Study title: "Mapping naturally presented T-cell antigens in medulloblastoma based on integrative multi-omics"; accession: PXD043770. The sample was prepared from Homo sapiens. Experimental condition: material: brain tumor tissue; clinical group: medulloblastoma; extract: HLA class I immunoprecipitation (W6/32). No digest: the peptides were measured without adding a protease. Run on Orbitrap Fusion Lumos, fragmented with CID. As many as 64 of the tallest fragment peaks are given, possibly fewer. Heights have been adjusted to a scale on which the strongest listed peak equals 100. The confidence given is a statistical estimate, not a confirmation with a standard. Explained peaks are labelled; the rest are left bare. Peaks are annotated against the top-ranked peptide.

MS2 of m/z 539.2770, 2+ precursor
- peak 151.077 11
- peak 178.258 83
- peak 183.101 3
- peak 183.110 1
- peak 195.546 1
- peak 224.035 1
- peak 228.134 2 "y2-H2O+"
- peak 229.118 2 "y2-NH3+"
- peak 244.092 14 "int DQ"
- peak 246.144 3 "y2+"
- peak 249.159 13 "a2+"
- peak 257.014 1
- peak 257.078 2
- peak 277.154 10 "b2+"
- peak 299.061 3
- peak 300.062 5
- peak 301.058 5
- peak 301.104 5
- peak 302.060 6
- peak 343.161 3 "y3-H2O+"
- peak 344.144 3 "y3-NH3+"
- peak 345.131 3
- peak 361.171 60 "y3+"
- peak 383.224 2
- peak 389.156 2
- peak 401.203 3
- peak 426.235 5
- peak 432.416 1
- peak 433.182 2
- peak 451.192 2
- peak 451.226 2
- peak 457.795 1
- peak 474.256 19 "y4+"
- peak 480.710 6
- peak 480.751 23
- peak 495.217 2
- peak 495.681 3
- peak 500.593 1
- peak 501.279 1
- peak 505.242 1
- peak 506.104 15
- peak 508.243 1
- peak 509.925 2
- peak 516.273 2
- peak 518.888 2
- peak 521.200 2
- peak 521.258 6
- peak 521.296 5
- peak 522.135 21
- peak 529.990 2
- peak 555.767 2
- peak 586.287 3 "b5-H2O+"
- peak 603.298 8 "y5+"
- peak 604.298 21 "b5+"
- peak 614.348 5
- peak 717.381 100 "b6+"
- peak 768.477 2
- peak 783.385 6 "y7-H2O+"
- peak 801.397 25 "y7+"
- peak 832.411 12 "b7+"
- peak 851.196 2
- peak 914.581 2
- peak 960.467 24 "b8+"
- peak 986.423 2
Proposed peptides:
  YIPTELDQV (prob. 0.99)
Chemical formula: C49H76N10O17
Explained intensity: 56%
Bonds covered: 6 of 8
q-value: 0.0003
Protein: Eukaryotic translation initiation factor 3 subunit M (EIF3M, Q7L2H7)
Species: Homo sapiens
Order not fixed by the main ion series: Y1-I2, P3-T4